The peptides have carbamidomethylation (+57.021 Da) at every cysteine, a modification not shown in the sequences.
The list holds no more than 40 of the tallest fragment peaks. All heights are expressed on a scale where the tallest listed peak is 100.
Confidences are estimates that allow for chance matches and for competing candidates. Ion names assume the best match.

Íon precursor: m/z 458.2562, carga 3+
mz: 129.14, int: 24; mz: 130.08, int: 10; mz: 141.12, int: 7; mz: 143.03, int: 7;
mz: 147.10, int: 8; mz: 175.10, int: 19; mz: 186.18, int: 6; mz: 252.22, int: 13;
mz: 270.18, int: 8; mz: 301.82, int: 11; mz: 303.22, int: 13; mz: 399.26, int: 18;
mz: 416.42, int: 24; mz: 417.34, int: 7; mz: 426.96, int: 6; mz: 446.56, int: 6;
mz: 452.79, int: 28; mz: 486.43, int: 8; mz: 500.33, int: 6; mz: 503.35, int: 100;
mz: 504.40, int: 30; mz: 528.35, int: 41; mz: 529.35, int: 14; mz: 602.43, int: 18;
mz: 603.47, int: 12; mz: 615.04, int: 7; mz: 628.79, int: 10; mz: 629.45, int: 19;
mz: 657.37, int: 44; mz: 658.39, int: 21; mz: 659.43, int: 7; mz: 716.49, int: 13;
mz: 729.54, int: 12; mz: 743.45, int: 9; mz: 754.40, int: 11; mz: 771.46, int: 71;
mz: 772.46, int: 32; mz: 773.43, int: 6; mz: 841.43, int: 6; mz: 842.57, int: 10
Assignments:
| m/z | ion |
|---|---|
| 175.10 | y1 +R |
| 303.22 | y2 +K |
| 416.42 | y3 +L |
| 503.35 | y4 +S |
| 602.43 | y5 +V |
| 301.82 | y5++ |
| 716.49 | y6 +N |
| 270.18 | b2 +RL |
| 399.26 | b3 +E |
| 528.35 | b4 +E |
| 657.37 | b5 +E |
| 771.46 | b6 +N |
| 486.43 | y4-NH3 |
| 754.40 | b6-NH3 |
| 426.96 | b7-H2O++ |
| 129.14 | a1 |
| 500.33 | a4 |
| 252.22 | b2-H2O or y4++ |
| 417.34 | y3 13C |
| 504.40 | y4 13C |
| 529.35 | b4 13C |
| 658.39 | b5 13C |
| 772.46 | b6 13C |
Proposed peptides:
1) RLEEENVSLKR (firm, 99%)
PTMs: none
Chemical formula: C57H101N19O20
Precursor mass error: -0.2 ppm
Bond coverage: 9 of 10
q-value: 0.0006
Protein match: Uncharacterized protein (A0A913WWE5)
Location: 1579-1589
Residues whose order the peaks leave open: R1-L2

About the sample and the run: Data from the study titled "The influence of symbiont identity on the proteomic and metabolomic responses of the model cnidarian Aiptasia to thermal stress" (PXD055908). The sample was prepared from Exaiptasia diaphana. The study asks how the identity of the dinoflagellate symbiont (native Breviolum minutum versus non-native Symbiodinium microadriaticum or Durusdinium trenchii) shapes the host proteome and metabolome response of the anemone Aiptasia to heat stress. Inoculated anemones were kept at control temperature or ramped to 32 °C, with 5 replicate jars per symbiont and temperature, and the host fraction was analysed. Host fraction separated from symbionts by centrifugation, freeze-dried; proteins from metabolite-extraction pellet by filter-aided prep (SDC, reduction, alkylation, trypsin), C18 desalting; nanoLC C18 gradient, Orbitrap Fusion Lumos DDA top-20 HCD, ion-trap MS2. Enzymatic digestion was performed using trypsin. Instrument and fragmentation method: Orbitrap Fusion Lumos, HCD. Fragments were measured at unit resolution, so match them within 0.5 m/z.